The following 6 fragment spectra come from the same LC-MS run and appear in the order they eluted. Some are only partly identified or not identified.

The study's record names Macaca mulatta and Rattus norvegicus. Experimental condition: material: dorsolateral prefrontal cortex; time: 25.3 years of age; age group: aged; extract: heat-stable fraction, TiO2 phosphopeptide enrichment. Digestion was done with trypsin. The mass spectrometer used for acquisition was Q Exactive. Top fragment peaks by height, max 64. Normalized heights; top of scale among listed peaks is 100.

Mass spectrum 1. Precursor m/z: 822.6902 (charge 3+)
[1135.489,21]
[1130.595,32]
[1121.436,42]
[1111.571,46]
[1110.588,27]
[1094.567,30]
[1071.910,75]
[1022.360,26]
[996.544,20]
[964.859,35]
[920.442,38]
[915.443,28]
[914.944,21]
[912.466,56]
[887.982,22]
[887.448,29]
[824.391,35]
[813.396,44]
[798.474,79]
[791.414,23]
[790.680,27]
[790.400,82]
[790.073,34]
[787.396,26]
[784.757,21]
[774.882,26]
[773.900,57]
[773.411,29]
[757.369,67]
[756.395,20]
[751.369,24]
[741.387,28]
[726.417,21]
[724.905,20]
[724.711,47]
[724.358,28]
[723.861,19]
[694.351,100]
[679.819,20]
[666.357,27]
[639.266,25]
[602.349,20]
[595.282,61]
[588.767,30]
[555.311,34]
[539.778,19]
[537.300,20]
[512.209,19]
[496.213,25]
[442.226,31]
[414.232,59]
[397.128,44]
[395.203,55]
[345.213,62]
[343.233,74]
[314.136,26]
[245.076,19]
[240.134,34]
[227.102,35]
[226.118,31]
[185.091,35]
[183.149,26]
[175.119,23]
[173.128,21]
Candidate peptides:
1. SPEKIEEVLS(ph)PEGS(ph)PSKS(ph)PTK (prob. 0.95)
Neutral mass: 2465.049 Da; Residues the ladder does not order: S1-P2, L9-S14, P15-K17, P19-K21
Peaks accounted for: b2 = 185.091 | b3 = 314.136 | y3 = 345.213 | y4-H3PO4 = 414.232 | b4 = 442.226 | y4 = 512.209 | b5-H2O = 537.300 | b5 = 555.311 | y11-H3PO4^2 = 588.767 | y7-H3PO4 = 726.417 | b7 = 813.396 | y7 = 824.391 | b8 = 912.466 | b10-H3PO4 = 1094.567

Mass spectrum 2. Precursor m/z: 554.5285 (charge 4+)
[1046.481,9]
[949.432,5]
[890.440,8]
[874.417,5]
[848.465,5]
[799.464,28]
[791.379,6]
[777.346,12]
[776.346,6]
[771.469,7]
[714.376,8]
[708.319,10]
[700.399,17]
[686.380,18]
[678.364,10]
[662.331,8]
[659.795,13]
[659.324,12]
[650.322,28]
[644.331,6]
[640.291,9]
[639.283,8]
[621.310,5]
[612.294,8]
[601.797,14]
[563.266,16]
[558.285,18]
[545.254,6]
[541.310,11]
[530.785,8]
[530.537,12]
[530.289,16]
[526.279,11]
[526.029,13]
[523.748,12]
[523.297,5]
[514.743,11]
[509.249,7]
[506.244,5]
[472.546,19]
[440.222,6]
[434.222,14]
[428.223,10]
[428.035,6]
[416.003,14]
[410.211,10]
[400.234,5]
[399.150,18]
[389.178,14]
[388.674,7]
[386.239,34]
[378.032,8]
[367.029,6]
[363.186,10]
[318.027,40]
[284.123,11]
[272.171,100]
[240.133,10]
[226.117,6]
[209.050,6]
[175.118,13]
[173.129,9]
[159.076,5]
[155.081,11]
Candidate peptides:
1. LKKGESGVPGEDAGLHLSS(ph)PR selected as M+1 (prob. 0.90)
2. LKKGESGVPGEDAGLHLS(ph)SPR selected as M+1 (prob. 0.10)
Same sequence; the site is what is uncertain.
Neutral mass: 2214.085 Da (M+1 peak); Residues the ladder does not order: L1-G7, G10-D12, A13-L15, L17-S19
Peaks accounted for under the best match: y1 = 175.118 | y2 = 272.171 | internal-PGE = 284.123 | y6^2 = 388.674 | y6^2 iso1 = 389.178 | internal-PGED = 399.150 | b8^2 = 400.234 | y4-H3PO4 = 428.223 | y13^3 = 472.546 | y9^2 = 509.249 | y5-H3PO4 = 541.310 | y5 = 639.283 | y5 iso1 = 640.291 | y13-H3PO4^2 = 659.324 | y12^2 = 659.795 | y6-H3PO4 = 678.364 | b7 = 700.399 | y13^2 = 708.319 | a8 = 771.469 | y6 = 776.346 | y15-H2O^2 = 777.346 | b8 = 799.464 | y8-H3PO4 = 848.465

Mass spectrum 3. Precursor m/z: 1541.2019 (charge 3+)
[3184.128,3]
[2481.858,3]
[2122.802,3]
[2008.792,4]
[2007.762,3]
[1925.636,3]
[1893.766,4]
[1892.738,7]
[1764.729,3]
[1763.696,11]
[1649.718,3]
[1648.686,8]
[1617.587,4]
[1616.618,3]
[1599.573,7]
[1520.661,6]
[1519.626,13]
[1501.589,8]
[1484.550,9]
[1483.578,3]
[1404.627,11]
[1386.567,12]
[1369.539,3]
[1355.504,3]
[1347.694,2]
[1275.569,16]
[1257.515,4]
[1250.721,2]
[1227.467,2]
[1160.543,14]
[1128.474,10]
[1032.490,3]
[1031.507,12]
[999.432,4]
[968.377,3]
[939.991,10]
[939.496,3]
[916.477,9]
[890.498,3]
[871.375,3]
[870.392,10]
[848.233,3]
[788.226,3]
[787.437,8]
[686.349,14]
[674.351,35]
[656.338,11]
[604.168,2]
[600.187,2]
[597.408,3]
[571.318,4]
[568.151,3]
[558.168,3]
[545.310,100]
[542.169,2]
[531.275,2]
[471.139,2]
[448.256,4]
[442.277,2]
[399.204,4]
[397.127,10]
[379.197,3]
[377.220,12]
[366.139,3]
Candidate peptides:
1. NAKKEDS(ph)DEEEEDDS(ph)EEDDEDDEDEDEDEDEIEPAVMK selected as M+1 (prob. 0.99)
Neutral mass: 4620.584 Da (M+1 peak); Residues the ladder does not order: N1-K4, S7-D8, D14-E20, V36-K38
Peaks accounted for: y3 = 377.220 | internal-PAVM = 399.204 | b4 = 442.277 | y4 = 448.256 | y5 = 545.310 | b5 = 571.318 | y6-H2O = 656.338 | y6 = 674.351 | b6 = 686.349 | y7 = 787.437 | b8-H3PO4 = 870.392 | y8 = 916.477 | b8 = 968.377 | b9-H3PO4 = 999.432 | y9 = 1031.507 | b10-H3PO4 = 1128.474 | y10 = 1160.543 | b11-H3PO4 = 1257.515 | y11 = 1275.569 | b11 = 1355.504 | b12-H3PO4 = 1386.567 | y12 = 1404.627 | b12 = 1484.550 | b13-H3PO4 = 1501.589 | y13 = 1519.626 | b13 = 1599.573 | b14-H3PO4 = 1616.618 | y14 = 1648.686 | y15 = 1763.696 | y16 = 1892.738 | y17 = 2007.762 | y18 = 2122.802

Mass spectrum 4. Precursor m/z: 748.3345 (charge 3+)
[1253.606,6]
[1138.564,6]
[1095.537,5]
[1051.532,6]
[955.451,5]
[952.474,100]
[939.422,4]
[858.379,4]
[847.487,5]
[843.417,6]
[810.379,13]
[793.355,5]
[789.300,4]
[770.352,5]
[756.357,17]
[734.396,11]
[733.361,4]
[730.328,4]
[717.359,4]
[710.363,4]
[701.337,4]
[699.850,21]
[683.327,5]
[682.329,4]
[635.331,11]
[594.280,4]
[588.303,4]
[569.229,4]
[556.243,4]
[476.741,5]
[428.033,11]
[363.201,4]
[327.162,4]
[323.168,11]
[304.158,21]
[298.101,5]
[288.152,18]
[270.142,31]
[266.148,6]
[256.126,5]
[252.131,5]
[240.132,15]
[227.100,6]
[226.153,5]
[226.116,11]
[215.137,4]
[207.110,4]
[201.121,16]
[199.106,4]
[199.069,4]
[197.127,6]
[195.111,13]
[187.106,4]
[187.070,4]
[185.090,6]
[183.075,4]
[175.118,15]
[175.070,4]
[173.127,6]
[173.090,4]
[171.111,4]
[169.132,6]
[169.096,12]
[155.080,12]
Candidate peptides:
1. SSIVSNS(ph)SFDSVPVSLHDER selected as M+1 (prob. 0.35)
2. SSIVSNSS(ph)FDSVPVSLHDER selected as M+1 (prob. 0.25)
3. SSIVS(ph)NSSFDSVPVSLHDER selected as M+1 (prob. 0.20)
4. SSIVSN(deam)S(ph)SFDSVPVSLHDER (prob. 0.15)
Neutral mass: 2241.982 Da (M+1 peak)
Peaks accounted for under the best match: internal-VS-H2O = 169.096 | internal-VP-CO = 169.132 | internal-SI-CO = 173.127 | b2 = 175.070 | y1 = 175.118 | internal-VS = 187.106 | internal-VP = 197.127 | internal-SI = 201.121 | b3-H2O = 270.142 | b3 = 288.152 | y2 = 304.158 | y8^2 = 476.741 | y4 = 556.243 | y6 = 756.357 | y8 = 952.474 | y9 = 1051.532 | y10 = 1138.564 | y11 = 1253.606

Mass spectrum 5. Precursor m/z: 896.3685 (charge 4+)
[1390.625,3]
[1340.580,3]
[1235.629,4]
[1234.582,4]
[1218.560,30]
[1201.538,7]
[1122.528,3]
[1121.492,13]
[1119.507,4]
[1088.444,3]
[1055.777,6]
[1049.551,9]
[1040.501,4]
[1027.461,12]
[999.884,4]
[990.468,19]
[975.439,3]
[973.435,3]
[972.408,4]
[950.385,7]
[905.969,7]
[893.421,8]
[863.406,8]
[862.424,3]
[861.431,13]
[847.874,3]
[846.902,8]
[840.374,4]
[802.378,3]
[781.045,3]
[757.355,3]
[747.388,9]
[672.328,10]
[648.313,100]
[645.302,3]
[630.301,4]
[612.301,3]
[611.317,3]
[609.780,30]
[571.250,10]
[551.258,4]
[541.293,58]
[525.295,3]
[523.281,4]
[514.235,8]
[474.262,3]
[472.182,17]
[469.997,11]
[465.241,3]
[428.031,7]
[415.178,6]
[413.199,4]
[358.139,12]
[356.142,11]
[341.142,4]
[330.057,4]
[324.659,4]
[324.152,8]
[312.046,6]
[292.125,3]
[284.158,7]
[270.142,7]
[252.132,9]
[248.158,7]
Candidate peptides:
1. GGDS(ph)PDSS(ph)PEEQKS(ph)VIEIPTAPMENVPSTESK (prob. 0.35)
2. GGDS(ph)PDS(ph)S(ph)PEEQKSVIEIPTAPMENVPSTESK (prob. 0.20)
3. GGDS(ph)PDS(ph)SPEEQKS(ph)VIEIPTAPMENVPSTESK (prob. 0.10)
4. GGDSPDS(ph)S(ph)PEEQKS(ph)VIEIPTAPMENVPSTESK (prob. 0.05)
Same sequence; the site is what is uncertain.
Neutral mass: 3581.445 Da
Peaks accounted for under the best match: internal-PTA-H2O = 252.132 | internal-PTA = 270.142 | internal-VPS = 284.158 | y6^2 = 324.659 | internal-PEE = 356.142 | internal-PME = 358.139 | internal-PSTE = 415.178 | internal-PMEN = 472.182 | y5 = 551.258 | internal-PMENV = 571.250 | y11^2 = 609.780 | y6-H2O = 630.301 | y12^2 = 645.302 | y6 = 648.313 | y7 = 747.388 | y8 = 861.431 | y9-NH3 = 973.435 | y9 = 990.468 | y10 = 1121.492 | y11-NH3 = 1201.538 | y11 = 1218.560 | y13 = 1390.625

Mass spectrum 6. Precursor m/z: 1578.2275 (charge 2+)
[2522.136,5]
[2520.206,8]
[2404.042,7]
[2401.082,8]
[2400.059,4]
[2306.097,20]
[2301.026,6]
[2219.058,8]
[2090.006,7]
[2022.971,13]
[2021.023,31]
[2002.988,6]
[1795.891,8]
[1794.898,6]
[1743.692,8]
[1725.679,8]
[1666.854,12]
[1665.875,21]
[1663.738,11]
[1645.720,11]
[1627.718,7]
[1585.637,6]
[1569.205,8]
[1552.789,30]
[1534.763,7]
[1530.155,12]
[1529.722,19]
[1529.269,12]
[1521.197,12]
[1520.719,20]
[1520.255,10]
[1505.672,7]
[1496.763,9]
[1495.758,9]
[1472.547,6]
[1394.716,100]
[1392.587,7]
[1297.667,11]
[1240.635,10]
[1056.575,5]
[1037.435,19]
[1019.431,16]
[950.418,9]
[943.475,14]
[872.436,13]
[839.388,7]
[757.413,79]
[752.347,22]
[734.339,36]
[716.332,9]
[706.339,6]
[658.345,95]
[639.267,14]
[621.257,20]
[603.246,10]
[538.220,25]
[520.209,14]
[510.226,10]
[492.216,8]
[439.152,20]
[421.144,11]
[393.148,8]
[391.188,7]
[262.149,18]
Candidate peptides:
1. EN(deam)GHVT(ph)ISESPEELGTPGPSLADVPGLESR (prob. 0.90)
Neutral mass: 3154.440 Da; Residues the ladder does not order: E1-H4, T6-S10, P11-E12, P19-S20, P25-L27, S29-R30
Peaks accounted for: y2 = 262.149 | y3 = 391.188 | b4-H2O = 421.144 | b4 = 439.152 | a5 = 510.226 | b5-H2O = 520.209 | b5 = 538.220 | b6-H3PO4 = 621.257 | y6 = 658.345 | b7-H3PO4 = 734.339 | y7 = 757.413 | y8 = 872.436 | y9 = 943.475 | b9-H3PO4 = 950.418 | b10-H3PO4 = 1037.435 | y10 = 1056.575 | y12 = 1240.635 | y13 = 1297.667 | b13-H3PO4 = 1392.587 | y14 = 1394.716 | b13-H2O = 1472.547 | y15 = 1495.758 | y15 iso1 = 1496.763 | b14-H3PO4 = 1505.672 | y16-H2O = 1534.763 | y16 = 1552.789 | prec-H2O^2 = 1569.205 | b14-H2O = 1585.637 | b16-H3PO4 = 1663.738 | y17 = 1665.875 | b16-H2O = 1743.692 | y18 = 1794.898 | y18 iso1 = 1795.891 | y20-H2O = 2002.988 | y20 = 2021.023 | y21-H2O = 2090.006 | y22-H2O = 2219.058 | b23-H3PO4 = 2301.026 | y23-H2O = 2306.097 | b24-H3PO4 = 2400.059 | b24-H3PO4 iso1 = 2401.082 | y25-H3PO4 = 2520.206